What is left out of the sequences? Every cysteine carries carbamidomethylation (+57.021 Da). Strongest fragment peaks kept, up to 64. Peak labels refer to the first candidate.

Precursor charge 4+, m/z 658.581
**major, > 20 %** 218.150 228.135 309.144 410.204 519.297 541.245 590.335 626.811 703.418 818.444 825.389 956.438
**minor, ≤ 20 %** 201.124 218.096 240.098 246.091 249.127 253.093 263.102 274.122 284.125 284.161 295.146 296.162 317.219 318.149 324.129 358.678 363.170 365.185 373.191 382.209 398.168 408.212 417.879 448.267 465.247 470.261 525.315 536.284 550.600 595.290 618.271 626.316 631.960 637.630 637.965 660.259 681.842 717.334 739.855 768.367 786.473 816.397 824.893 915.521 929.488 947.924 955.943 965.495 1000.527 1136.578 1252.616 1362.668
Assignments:
ion	m/z
y2-NH3	201.124
y2	218.150
b2-NH3	240.098
internal HD	253.093
internal FD	263.102
internal AAM	274.122
internal PEG	284.125
b6-H2O++	309.144
y3	317.219
b6++	318.149
internal AHD	324.129
b7-H2O++	358.678
internal AAMV	373.191
internal PEGN	398.168
b8-H2O++	408.212
b9-NH3++	465.247
y5	519.297
y6	590.335
b12-H2O++	626.316
b12-NH3++	626.811
internal PEGNFD	660.259
y13++	681.842
y7	703.418
b7-NH3	717.334
b14-NH3++	739.855
b15-NH3++	768.367
b8-NH3	816.397
y8	818.444
b16-H2O++	824.893
b16-NH3++	825.389
b9-NH3	929.488
b18-H2O++	955.943
b18-NH3++	956.438
b10-NH3	1000.527
y11	1136.578
b12-NH3	1252.616
y13	1362.668
Interpretation: QQGSPHVVLAHDPEGNFDIAAMVAK
Chance of being right: 90%
Elemental formula: C115H179N33O36S; Calculated mass: 2630.2911 Da; Share of listed intensity explained: 57%; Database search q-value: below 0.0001; Protein: Carbamoyl phosphate synthase small chain (carA, A1B413); Neutral mass: 2630.295 Da

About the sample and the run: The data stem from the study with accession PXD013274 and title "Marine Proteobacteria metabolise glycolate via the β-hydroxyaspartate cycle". Organism(s): Paracoccus denitrificans PD1222. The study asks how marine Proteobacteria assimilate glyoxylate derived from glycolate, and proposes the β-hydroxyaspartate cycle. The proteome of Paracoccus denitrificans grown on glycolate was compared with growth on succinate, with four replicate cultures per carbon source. Conditions of this sample: strain: PD1222; material: cells; time: mid-exponential phase; extract: SDS lysate, tryptic peptides (SP3). Protease for the digest: trypsin. Acquisition was done on Q Exactive.